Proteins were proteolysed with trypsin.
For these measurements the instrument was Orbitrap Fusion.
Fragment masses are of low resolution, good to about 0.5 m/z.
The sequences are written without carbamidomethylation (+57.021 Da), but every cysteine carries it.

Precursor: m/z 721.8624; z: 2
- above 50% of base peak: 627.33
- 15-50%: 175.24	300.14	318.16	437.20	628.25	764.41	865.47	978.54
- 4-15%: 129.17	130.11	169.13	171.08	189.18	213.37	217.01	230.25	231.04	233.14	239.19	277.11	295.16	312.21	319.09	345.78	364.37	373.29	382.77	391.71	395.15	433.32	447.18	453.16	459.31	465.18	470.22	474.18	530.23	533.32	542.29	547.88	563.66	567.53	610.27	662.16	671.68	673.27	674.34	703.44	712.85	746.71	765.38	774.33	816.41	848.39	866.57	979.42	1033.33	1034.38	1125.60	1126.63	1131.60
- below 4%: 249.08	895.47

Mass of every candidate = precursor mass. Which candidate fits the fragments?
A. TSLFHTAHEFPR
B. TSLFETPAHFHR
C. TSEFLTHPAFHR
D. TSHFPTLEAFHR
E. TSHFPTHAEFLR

C, that is, TSEFLTHPAFHR.

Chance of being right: 0.99
Annotated peaks: 171.08 = b2-H2O, 175.24 = y1, 189.18 = b2, 295.16 = y2-NH3, 300.14 = b3-H2O, 312.21 = y2, 318.16 = b3, 382.77 = y6++, 433.32 = y7++, 437.20 = a4, 447.18 = b4-H2O, 459.31 = y3, 465.18 = b4, 530.23 = y4, 563.66 = y9++, 610.27 = y5-NH3, 627.33 = y5, 628.25 = y5 isotope, 671.68 = y11++, 712.85 = parent-H2O++, 764.41 = y6, 765.38 = y6 isotope, 816.41 = b7, 848.39 = y7-NH3, 865.47 = y7, 866.57 = y7 isotope, 895.47 = b8-H2O, 978.54 = y8, 979.42 = y8 isotope, 1125.60 = y9, 1126.63 = y9 isotope, 1131.60 = b10